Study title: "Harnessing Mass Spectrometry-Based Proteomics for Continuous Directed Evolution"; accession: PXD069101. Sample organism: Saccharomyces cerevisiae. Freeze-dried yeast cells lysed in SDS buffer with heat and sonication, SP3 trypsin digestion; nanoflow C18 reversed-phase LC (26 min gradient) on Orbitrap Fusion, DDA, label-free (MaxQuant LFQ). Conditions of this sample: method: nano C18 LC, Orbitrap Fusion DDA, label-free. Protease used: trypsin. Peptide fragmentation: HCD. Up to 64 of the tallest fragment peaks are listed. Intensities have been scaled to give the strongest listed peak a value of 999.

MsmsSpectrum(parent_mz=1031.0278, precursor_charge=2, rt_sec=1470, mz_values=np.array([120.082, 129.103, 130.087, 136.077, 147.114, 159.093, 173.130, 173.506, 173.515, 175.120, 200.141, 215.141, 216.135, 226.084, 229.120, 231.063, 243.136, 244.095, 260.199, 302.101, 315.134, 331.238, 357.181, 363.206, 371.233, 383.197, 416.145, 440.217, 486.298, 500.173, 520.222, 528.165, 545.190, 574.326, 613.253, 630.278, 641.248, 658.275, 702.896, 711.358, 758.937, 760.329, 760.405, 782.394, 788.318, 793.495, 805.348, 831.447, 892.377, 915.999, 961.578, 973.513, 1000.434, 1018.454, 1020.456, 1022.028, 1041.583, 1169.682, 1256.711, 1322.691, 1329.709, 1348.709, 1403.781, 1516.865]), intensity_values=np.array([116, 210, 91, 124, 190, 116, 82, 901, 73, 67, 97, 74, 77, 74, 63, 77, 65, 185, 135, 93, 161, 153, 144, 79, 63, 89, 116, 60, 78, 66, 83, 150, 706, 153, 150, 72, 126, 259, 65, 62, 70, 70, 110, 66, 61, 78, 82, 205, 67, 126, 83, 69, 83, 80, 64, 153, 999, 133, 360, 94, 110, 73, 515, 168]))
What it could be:
1) DDANEIFSKPIAWNEALK (almost certain, 99%)
Modifications: none; Calculated monoisotopic mass: 2060.0215 Da; Explained intensity: 70%; Backbone bonds with an ion: 15 of 17; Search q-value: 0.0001; Species: Saccharomyces cerevisiae
Peak identities: 147.114 [y1] | 260.199 [y2] | 331.238 [y3] | 574.326 [y5] | 760.405 [y6] | 831.447 [y7] | 1041.583 [y9] | 1169.682 [y10] | 1256.711 [y11] | 1403.781 [y12] | 1516.865 [y13] | 758.937 [y13^2+] | 915.999 [y16^2+] | 973.513 [y17^2+] | 231.063 [b2] | 302.101 [b3] | 416.145 [b4] | 545.190 [b5] | 658.275 [b6] | 805.348 [b7] | 892.377 [b8] | 129.103 [y1-18] | 130.087 [y1-17] | 528.165 [b5-17] | 641.248 [b6-17] | 788.318 [b7-17] | 630.278 [a6] | 1022.028 [prec-18^2+] | 215.141 [int EI-28] | 216.135 [int SK] | 226.084 [int NE-18] | 243.136 [int EI] | 244.095 [int NE] | 315.134 [int ANE] | 357.181 [int NEI] | 363.206 [int FSK] | 120.082 [imm(F)] | 159.093 [imm(W)]